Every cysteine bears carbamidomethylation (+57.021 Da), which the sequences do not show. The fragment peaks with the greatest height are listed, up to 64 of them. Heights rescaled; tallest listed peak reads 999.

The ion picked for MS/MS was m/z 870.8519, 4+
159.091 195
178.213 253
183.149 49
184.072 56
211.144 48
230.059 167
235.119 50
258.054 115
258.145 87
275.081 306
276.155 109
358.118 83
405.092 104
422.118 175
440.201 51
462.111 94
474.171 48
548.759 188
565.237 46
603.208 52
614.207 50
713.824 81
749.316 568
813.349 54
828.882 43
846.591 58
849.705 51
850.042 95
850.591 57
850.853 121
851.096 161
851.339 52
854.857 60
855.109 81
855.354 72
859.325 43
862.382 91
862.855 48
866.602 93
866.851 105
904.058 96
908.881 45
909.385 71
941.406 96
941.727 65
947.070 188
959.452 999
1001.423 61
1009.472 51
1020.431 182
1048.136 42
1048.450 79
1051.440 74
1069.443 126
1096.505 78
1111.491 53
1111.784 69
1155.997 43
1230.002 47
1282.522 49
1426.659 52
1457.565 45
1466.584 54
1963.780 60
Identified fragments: {"159.091": "imm(W)", "183.149": "internal PL-CO", "211.144": "internal PL", "235.119": "internal HP", "258.054": "b_2-NH3+", "258.145": "y_2-H2O+", "275.081": "b_2+", "276.155": "y_2+", "358.118": "b_3-CH4SO+", "405.092": "b_3-NH3+", "422.118": "b_3+", "462.111": "b_4-NH3+", "548.759": "y_9++", "565.237": "y_4+", "603.208": "internal PSCEE", "713.824": "y_12++", "749.316": "y_6+", "828.882": "y_14++", "849.705": "y_22+++", "850.042": "y_22+++ iso1", "854.857": "parent-CH4SO++++", "855.109": "parent-CH4SO++++ iso1", "855.354": "parent-CH4SO++++ iso2", "866.602": "parent-NH3++++", "866.851": "parent-NH3++++ iso1", "904.058": "y_23+++", "908.881": "y_15++", "909.385": "y_15++ iso1", "947.070": "y_24+++", "959.452": "y_8+", "1001.423": "y_25+++", "1020.431": "y_26+++", "1069.443": "y_27+++", "1096.505": "y_9+", "1426.659": "y_12+"}
Peptide call: CNM[Oxidation]GYEYSERGDSVCTESGWHPLPSCEEK
Confidence in the match: 99%
Modified residues: oxidation on M3; Calculated mass: 3479.3799 Da; Precursor mass error: -0.4 ppm; Bond coverage: 14 of 28; Neutral mass: 3479.378 Da

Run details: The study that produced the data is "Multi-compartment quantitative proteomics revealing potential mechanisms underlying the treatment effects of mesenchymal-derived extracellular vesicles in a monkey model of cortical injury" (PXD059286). The specimen is from Macaca mulatta. High Select depletion of abundant plasma proteins, detergent-cocktail extraction, precipitation and on-pellet trypsin digestion (SEPOD); nano-LC on 65 cm CSH C18 column, 180 min gradient, Orbitrap Fusion Lumos DDA, 240k MS1, HCD MS2 in Orbitrap. Sample details: material: depleted plasma; health: cortical injury of primary motor cortex; time: 14 days after injury (before second infusion). Cleaved with trypsin. Measured on Orbitrap Fusion Lumos (HCD).